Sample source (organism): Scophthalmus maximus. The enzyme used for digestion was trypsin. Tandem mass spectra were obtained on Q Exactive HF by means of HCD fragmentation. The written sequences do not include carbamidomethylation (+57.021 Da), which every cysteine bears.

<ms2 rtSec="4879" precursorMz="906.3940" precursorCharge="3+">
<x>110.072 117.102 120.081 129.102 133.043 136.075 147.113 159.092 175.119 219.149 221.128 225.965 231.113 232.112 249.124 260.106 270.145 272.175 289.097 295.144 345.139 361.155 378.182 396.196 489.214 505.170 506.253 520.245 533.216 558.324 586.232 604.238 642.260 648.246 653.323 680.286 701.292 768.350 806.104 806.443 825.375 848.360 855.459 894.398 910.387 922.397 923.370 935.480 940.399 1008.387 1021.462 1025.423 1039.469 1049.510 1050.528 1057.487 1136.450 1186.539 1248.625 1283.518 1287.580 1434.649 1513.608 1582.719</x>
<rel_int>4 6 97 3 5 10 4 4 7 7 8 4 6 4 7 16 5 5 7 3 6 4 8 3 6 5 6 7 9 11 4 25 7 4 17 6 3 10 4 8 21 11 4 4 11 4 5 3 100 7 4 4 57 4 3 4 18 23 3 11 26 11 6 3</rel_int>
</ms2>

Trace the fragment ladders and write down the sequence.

Precursor (3+) at m/z 906.3940: neutral mass 2716.160 Da.

y ions, from the C-terminus, starting at water plus a proton (19.018):
y1 175.119: +156.101 = R
y? 506.253: +331.134 = a stretch that the mass alone does not identify
y? 653.323: +147.070 = F
y? 768.350: +115.027 = D
y? 825.375: +57.025 = G
y? 940.399: +115.024 = maybe D
y? 1039.469: +99.070 = V
y? 1186.539: +147.070 = F
y? 1287.580: +101.041 = T
y? 1434.649: +147.069 = F
Spacing between the final y ion and MH+: 1282.52 = a stretch that the mass alone does not identify

b series, N-terminal residue first, counted from a proton (1.007):
b2 260.106: +259.099 = maybe C(+57.02) + V, or M + Q; order not shown
b3 361.155: +101.049 = T
b4 489.214: +128.059 = Q
b5 604.238: +115.024 = D
b6 701.292: +97.054 = P
b7 848.360: +147.068 = F
b8 1008.387: +160.027 = C(+57.02)
b9 1136.450: +128.063 = Q
b10 1283.518: +147.068 = F

Together the steps give {259.099}TQDPFCQFFTFV{115.024}GDF{331.134}R, with each open stretch written as its mass.

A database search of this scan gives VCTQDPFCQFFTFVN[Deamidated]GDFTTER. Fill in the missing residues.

VC[Carbamidomethyl] accounts for the 259.099 gap (calc. 259.099).
N[Deamidated] accounts for the 115.024 gap (calc. 115.027).
TTE accounts for the 331.134 gap (calc. 331.138).
Whole peptide: calculated 2716.157 Da, measured 2716.160.

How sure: 99%
Fragment annotation:
175.119 y1
506.253 y4
653.323 y5
768.350 y6
825.375 y7
940.399 y8
1039.469 y9
520.245 y9^2+
1186.539 y10
1287.580 y11
1434.649 y12
260.106 b2
361.155 b3
489.214 b4
604.238 b5
701.292 b6
848.360 b7
1008.387 b8
1136.450 b9
1283.518 b10
922.397 y8-H2O
923.370 y8-NH3
1021.462 y9-H2O
586.232 b5-H2O
1513.608 b12-H2O
232.112 a2
221.128 FT-CO internal
231.113 FT-H2O internal
249.124 FT internal
289.097 CQ internal
295.144 FF internal
345.139 TQD internal
505.170 CTQD internal
533.216 PFCQ internal
680.286 PFCQF internal
120.081 imm(F)
133.043 imm(C(cam))